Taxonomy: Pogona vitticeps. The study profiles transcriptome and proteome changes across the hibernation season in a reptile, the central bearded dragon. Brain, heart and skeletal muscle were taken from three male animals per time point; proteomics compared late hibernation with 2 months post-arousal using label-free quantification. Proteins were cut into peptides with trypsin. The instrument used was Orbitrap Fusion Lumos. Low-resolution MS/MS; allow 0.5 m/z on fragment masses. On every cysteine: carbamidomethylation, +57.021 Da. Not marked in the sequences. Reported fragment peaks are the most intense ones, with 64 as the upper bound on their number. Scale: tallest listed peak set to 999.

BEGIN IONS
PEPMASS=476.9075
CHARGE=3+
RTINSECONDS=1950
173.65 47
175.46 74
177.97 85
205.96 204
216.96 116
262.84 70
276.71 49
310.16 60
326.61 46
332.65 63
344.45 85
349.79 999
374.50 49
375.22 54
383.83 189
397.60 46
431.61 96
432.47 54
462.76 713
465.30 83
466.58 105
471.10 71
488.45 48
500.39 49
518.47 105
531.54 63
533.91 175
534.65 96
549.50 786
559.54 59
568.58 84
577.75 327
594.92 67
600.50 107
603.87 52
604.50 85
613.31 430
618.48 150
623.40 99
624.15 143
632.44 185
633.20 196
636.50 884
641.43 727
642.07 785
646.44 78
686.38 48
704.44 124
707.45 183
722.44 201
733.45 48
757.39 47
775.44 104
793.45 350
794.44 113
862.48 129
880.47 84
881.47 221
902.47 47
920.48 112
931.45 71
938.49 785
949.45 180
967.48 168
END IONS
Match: FGASKGSSASSISSR (high, 99%)
Elemental formula: C58H97N19O23; Monoisotopic mass: 1427.7005 Da; Matched intensity: 46%; Species: Pogona vitticeps; Measured neutral mass: 1427.701 Da; Peptide ends: one end was not made by the enzyme; Residues whose order the peaks leave open: G2-A3, I12-R15
Explained peaks: y(6) at 636.50 | y(5) at 549.50 | y(10) at 938.49 | y(14)^2 at 641.43 | b(9) at 793.45 | y(12)^2 at 577.75 | y(9) at 881.47 | b(8) at 722.44 | y(14)-H2O^2 at 632.44 | y(7) at 707.45 | y(11)^2 at 533.91 | b(11) at 967.48 | b(10)-H2O at 862.48 | b(8)-H2O at 704.44 | y(10)-H2O at 920.48 | b(9)-H2O at 775.44 | b(10) at 880.47 | y(13)-H2O^2 at 603.87